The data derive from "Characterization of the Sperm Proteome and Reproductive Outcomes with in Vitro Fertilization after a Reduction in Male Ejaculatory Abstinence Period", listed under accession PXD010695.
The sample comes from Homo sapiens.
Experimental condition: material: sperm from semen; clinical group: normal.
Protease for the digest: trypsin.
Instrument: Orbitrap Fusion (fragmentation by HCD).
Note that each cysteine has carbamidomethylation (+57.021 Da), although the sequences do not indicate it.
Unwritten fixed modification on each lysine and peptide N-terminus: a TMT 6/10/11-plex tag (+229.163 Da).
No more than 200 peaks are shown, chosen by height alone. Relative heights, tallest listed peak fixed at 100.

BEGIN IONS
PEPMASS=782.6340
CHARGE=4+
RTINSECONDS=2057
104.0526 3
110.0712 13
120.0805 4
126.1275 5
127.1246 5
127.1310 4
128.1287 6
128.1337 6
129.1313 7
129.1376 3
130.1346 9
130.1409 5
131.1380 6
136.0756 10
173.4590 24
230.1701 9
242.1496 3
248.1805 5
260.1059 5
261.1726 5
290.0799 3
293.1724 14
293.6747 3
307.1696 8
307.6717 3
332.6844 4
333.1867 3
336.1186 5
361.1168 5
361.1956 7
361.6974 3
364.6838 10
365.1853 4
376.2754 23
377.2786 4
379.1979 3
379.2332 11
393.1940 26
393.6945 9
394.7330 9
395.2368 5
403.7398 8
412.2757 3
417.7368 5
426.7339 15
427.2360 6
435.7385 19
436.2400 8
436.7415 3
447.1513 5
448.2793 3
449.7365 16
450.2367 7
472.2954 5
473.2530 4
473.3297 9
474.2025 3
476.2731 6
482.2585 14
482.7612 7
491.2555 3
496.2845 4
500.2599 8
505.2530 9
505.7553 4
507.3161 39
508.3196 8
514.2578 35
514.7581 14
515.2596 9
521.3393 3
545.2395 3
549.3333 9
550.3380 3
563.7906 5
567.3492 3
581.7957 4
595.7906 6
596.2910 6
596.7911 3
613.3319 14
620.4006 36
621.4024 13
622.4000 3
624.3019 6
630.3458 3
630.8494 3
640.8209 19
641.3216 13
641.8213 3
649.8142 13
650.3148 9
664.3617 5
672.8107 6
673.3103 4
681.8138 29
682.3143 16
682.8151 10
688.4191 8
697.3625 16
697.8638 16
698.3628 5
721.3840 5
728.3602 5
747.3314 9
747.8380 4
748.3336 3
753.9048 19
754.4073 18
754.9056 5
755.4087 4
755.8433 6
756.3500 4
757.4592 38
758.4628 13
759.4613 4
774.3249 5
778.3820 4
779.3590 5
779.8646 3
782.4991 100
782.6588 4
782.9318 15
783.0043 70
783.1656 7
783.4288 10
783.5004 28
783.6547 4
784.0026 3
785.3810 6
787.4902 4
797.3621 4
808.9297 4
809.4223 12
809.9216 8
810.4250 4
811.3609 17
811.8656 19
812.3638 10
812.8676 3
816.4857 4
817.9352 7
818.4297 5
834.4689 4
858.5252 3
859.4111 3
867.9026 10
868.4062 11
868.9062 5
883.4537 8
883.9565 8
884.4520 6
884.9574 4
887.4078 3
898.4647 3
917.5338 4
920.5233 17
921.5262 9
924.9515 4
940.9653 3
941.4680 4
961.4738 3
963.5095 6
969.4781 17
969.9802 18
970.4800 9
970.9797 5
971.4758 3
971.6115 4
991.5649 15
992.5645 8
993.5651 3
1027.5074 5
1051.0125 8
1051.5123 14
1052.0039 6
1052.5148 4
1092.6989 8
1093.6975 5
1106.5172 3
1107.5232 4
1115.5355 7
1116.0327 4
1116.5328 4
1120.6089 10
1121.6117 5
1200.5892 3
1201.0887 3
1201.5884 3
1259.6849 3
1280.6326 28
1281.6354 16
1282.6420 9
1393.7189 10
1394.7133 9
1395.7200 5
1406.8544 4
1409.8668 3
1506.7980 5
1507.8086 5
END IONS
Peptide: M(ox)VHN(deam)GIEYGDMQLICEAYHLMK (99%)
Elemental formula: C131[13C]8H217N31[15N]2O40S4
Error: +0.5 ppm
Bonds covered: 20 of 21
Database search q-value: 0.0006
Source protein: 6-phosphogluconate dehydrogenase, decarboxylating (PGD, P52209)
Residues: 185-206
Observed mass: 3126.507 Da
Order not shown by the fragments: M1-V2
Fragment assignments:
mz,ion
376.2754,y1
507.3161,y2
620.4006,y3
757.4592,y4
379.2332,y4++
920.5233,y5
991.5649,y6
496.2845,y6++
1120.6089,y7
1280.6326,y8
640.8209,y8++
1393.7189,y9
697.3625,y9++
1506.7980,y10
753.9048,y10++
817.9352,y11++
883.4537,y12++
940.9653,y13++
969.4781,y14++
1051.0125,y15++
1115.5355,y16++
1200.5892,y18++
476.2731,b2
613.3319,b3
307.1696,b3++
728.3602,b4
364.6838,b4++
785.3810,b5
393.1940,b5++
898.4647,b6
449.7365,b6++
1027.5074,b7
514.2578,b7++
595.7906,b8++
624.3019,b9++
681.8138,b10++
747.3314,b11++
811.3609,b12++
867.9026,b13++
808.9297,y11-H2O++
809.4223,y11-NH3++
1106.5172,y16-H2O++
412.2757,b2-CH4SO
549.3333,b3-CH4SO
664.3617,b4-CH4SO
721.3840,b5-CH4SO
834.4689,b6-CH4SO
963.5095,b7-CH4SO
505.2530,b7-H2O++
672.8107,b10-H2O++
448.2793,a2
778.3820,precursor-NH3++++
242.1496,int. QL
260.1059,int. MQ
290.0799,int. CE
336.1186,int. YGD
361.1168,int. CEA
474.2025,int. ICEA
104.0526,immonium M
110.0712,immonium H
136.0756,immonium Y
230.1701,whole tag
126.1275,reporter
127.1246,reporter
127.1310,reporter
128.1287,reporter
128.1337,reporter
129.1313,reporter
129.1376,reporter
130.1346,reporter
130.1409,reporter
131.1380,reporter
307.6717,b3++ iso1
365.1853,b4++ iso1
377.2786,y1 iso1
393.6945,b5++ iso1
450.2367,b6++ iso1
505.7553,b7-H2O++ iso1
508.3196,y2 iso1
514.7581,b7++ iso1
515.2596,b7++ iso2
550.3380,b3-CH4SO iso1
596.2910,b8++ iso1
596.7911,b8++ iso2
621.4024,y3 iso1
622.4000,y3 iso2
641.3216,y8++ iso1
641.8213,y8++ iso2
673.3103,b10-H2O++ iso1
682.3143,b10++ iso1
682.8151,b10++ iso2
697.8638,y9++ iso1
698.3628,y9++ iso2
747.8380,b11++ iso1
748.3336,b11++ iso2
754.4073,y10++ iso1
754.9056,y10++ iso2
755.4087,y10++ iso3
758.4628,y4 iso1
759.4613,y4 iso2
809.9216,y11-NH3++ iso1
810.4250,y11-NH3++ iso2
811.8656,b12++ iso1
812.3638,b12++ iso2
812.8676,b12++ iso3
818.4297,y11++ iso1
868.4062,b13++ iso1
868.9062,b13++ iso2
883.9565,y12++ iso1
884.4520,y12++ iso2
884.9574,y12++ iso3
921.5262,y5 iso1
941.4680,y13++ iso1
969.9802,y14++ iso1
970.4800,y14++ iso2
970.9797,y14++ iso3
992.5645,y6 iso1
993.5651,y6 iso2
1051.5123,y15++ iso1
1116.0327,y16++ iso1
1116.5328,y16++ iso2
1121.6117,y7 iso1
1201.0887,y18++ iso1
1201.5884,y18++ iso2
1281.6354,y8 iso1
1282.6420,y8 iso2
1394.7133,y9 iso1
1395.7200,y9 iso2
1507.8086,y10 iso1